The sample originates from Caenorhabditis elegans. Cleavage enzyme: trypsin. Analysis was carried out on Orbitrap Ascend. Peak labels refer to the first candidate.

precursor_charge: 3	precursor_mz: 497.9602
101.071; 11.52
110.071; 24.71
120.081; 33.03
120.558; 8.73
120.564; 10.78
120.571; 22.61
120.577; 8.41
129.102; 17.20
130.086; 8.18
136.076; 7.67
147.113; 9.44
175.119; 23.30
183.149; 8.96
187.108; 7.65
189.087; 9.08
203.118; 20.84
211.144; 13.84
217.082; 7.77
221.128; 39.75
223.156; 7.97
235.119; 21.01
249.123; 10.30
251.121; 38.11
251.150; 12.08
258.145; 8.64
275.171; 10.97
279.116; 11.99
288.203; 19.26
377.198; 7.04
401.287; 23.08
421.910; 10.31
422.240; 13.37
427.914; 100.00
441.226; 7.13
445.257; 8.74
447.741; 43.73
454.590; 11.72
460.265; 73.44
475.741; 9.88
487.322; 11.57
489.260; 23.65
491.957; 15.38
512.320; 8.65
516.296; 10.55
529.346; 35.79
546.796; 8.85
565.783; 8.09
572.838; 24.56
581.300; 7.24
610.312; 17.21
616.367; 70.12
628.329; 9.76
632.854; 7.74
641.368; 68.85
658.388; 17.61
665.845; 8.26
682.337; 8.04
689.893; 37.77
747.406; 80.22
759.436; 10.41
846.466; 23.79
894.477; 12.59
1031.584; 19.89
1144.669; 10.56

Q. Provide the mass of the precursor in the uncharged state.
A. Applying (m/z − 1.00728) × 3 yields 1490.859 Da.

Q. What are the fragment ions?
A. 101.071 (imm(Q)) | 110.071 (imm(H)) | 175.119 (y(1)) | 183.149 (a(2)) | 211.144 (b(2)) | 288.203 (y(2)) | 401.287 (y(3)) | 427.914 (y(10)^3+) | 460.265 (y(11)^3+) | 491.957 (parent-H2O^3+) | 512.320 (y(4)-NH3) | 516.296 (y(8)^2+) | 529.346 (y(4)) | 572.838 (y(9)^2+) | 632.854 (y(10)-NH3^2+) | 641.368 (y(10)^2+) | 658.388 (y(5)) | 689.893 (y(11)^2+) | 759.436 (y(6)) | 846.466 (y(7)) | 1031.584 (y(8)) | 1144.669 (y(9))

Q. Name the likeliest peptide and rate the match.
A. LPHLK[Carbamidomethyl]STEQLLR
Confidence: probable
Other candidates: -